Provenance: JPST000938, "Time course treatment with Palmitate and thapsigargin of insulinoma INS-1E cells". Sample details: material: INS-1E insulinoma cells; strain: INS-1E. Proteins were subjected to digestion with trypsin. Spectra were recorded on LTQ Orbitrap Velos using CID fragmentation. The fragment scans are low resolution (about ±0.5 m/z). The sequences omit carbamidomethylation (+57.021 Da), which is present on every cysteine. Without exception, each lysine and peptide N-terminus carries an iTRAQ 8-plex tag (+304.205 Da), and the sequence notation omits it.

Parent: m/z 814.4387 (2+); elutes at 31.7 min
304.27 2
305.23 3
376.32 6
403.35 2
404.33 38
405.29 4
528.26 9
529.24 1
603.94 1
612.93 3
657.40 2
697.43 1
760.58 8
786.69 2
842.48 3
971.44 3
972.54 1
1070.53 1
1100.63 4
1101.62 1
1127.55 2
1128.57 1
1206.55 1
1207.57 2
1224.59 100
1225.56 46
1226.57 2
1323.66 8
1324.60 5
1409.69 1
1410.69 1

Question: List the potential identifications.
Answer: VPGVENAEGPAQR 99%

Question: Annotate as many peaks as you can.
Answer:
376.32: a1+
404.33: b1+
405.29: b1+ isotope
528.26: y5+
529.24: y5+ isotope
612.93: y12++
842.48: y8+
971.44: y9+
972.54: y9+ isotope
1070.53: y10+
1100.63: b8+
1101.62: b8+ isotope
1127.55: y11+
1128.57: y11+ isotope
1206.55: y12-H2O+
1207.57: y12-NH3+
1224.59: y12+
1225.56: y12+ isotope

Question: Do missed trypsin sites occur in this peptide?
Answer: It has none.

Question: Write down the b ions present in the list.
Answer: b1 and b8.

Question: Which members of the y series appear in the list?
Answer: y5, y8, y9, y10, y11 and y12.

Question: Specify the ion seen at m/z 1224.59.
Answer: m/z 1224.59 corresponds to y12+, i.e. the last 12 residues (PGVENAEGPAQR), charge 1+.